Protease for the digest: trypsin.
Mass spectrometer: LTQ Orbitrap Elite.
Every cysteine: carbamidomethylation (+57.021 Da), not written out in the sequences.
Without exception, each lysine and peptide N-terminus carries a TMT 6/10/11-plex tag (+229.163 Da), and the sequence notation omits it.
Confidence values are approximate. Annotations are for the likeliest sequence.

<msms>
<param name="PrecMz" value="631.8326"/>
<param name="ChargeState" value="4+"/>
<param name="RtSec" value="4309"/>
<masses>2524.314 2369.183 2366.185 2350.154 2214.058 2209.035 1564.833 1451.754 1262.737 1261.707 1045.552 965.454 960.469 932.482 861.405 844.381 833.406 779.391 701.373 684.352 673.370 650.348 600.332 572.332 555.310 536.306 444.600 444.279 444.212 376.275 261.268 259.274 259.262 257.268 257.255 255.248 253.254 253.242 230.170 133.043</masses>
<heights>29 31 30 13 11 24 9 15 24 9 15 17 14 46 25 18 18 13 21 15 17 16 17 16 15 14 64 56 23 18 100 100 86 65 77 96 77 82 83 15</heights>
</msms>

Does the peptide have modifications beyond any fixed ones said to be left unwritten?
Negative.

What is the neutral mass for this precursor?
The value is 2523.301 Da, the product of (m/z − 1.00728) and 4.

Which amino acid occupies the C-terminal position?
Lysine, K.

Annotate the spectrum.
376.275: y1 +K; 536.306: y2 +C; 650.348: y3 +N; 779.391: y4 +E; 965.454: y6 +GE; 1451.754: y8 +EK; 1564.833: y9 +I; 555.310: y10^3 +V; 572.332: b3 +ARD; 701.373: b4 +E; 861.405: b5 +C; 960.469: b6 +V; 684.352: b4-NH3; 844.381: b5-NH3; 833.406: a5; 932.482: a6; 2524.314: prec; 133.043: C(cam) immonium; 230.170: cleaved tag

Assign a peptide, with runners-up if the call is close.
{"ARDECVIEKGEENCK": "99%"}

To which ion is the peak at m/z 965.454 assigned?
Ion y6 is the peak at m/z 965.454: the last 6 residues (GEENCK), charge 1+.

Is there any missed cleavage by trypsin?
2 missed, following R2 and K9.

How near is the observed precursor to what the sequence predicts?
The mass error is -0.7 ppm, as the calculated m/z is 631.8330.